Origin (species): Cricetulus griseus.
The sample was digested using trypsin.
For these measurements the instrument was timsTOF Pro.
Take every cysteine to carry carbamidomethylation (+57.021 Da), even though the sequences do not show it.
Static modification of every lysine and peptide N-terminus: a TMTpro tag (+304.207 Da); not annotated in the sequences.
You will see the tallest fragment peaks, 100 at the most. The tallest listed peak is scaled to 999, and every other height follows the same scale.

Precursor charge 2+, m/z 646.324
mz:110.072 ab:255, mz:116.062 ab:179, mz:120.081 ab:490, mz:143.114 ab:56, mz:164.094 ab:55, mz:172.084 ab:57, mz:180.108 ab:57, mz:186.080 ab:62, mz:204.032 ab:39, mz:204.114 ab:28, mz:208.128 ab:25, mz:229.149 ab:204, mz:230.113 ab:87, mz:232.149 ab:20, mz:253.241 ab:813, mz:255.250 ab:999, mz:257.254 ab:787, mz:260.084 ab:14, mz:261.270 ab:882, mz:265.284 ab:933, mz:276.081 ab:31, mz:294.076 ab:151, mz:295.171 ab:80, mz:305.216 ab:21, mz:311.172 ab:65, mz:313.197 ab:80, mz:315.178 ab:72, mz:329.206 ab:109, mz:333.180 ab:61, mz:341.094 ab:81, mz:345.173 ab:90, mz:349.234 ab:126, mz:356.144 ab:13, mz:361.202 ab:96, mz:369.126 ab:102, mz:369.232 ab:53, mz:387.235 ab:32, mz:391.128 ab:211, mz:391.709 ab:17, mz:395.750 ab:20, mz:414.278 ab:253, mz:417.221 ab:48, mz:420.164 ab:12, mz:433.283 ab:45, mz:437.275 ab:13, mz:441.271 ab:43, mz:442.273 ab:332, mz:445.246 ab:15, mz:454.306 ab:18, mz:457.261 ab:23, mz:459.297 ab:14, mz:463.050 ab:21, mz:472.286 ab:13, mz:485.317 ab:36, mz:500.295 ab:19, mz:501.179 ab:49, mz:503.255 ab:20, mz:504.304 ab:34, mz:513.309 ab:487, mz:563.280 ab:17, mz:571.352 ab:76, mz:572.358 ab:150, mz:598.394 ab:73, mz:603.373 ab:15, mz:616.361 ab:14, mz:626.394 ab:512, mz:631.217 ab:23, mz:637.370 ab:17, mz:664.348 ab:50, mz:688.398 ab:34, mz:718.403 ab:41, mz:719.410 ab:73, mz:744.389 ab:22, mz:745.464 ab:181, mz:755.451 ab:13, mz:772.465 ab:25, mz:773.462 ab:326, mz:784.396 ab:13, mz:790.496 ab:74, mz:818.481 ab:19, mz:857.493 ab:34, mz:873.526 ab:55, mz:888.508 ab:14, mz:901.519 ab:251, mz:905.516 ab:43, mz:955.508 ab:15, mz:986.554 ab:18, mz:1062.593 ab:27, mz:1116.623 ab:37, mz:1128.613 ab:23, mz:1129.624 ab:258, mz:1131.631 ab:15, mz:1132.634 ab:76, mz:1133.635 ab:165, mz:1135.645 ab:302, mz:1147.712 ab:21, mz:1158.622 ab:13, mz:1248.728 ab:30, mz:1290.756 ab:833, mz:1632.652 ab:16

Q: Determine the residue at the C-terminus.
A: Aspartate [D].

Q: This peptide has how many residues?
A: 8 residues in total.

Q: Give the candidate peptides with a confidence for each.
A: HALFQPCD - 0.99

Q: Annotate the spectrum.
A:
mz,ion
626.394,b3
120.081,F immonium
513.309,b2
442.273,b1
773.462,b4
110.072,H immonium
414.278,a1
901.519,b5
391.128,y3
745.464,a4
294.076,y2
598.394,a3
873.526,a5
501.179,y4-H2O
485.317,a2
387.235,b4(2+)
305.216,cleaved tag
755.451,b4-H2O

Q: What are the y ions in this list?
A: y2 and y3.

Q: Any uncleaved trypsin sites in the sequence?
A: Missed sites: 0.

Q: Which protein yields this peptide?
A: FACT complex subunit (Supt16h, A0A8C2M120), residues 706 to 713; it is shared, with other genes numbering 2.